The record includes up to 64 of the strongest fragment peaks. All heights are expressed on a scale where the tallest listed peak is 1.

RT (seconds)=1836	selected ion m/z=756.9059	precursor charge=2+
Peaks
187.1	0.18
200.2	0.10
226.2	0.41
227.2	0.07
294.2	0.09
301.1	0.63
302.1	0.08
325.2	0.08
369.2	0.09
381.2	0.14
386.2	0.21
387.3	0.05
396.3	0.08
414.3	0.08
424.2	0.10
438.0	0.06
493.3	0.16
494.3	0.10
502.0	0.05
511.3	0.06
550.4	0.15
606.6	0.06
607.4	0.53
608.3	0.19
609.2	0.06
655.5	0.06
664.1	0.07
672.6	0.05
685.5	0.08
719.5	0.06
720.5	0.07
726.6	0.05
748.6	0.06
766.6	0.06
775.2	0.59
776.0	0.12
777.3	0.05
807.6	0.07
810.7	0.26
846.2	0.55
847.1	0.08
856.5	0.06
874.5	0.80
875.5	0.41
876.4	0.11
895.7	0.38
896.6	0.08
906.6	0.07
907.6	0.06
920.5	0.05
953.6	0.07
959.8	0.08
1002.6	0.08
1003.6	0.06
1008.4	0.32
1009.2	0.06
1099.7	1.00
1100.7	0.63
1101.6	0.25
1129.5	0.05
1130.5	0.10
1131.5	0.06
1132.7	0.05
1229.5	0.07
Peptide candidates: {"GENIPKPGIPESFK": 0.99}
Intensity explained: 53% | Bonds covered: 11 of 13 | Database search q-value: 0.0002 | Observed mass: 1511.797 Da
Matched peaks:
b2 187.1
y2 294.2
b3 301.1
y3 381.2
a4 386.2
b4-H2O 396.3
b4 414.3
y8²⁺ 438.0
y9²⁺ 502.0
b5 511.3
y10²⁺ 550.4
y5 607.4
y5 iso1 608.3
y12²⁺ 664.1
y6 720.5
y7 777.3
y8-H2O 856.5
y8 874.5
y8 iso1 875.5
b9 906.6
y9 1002.6
b10 1003.6
y10 1099.7
y10 iso1 1100.7
b11 1132.7

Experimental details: Recorded for this sample: organism: enrichment culture (Acetobacterium wieringae and Comamonas sp.); material: cells; medium: H2/bicarbonate minimal medium; treatment: no isoprene; time: 10 days. Enzyme used for proteolysis: trypsin. Tandem mass spectra were obtained on Orbitrap Fusion Lumos by means of HCD fragmentation. The fragment scans are low resolution (about ±0.5 m/z).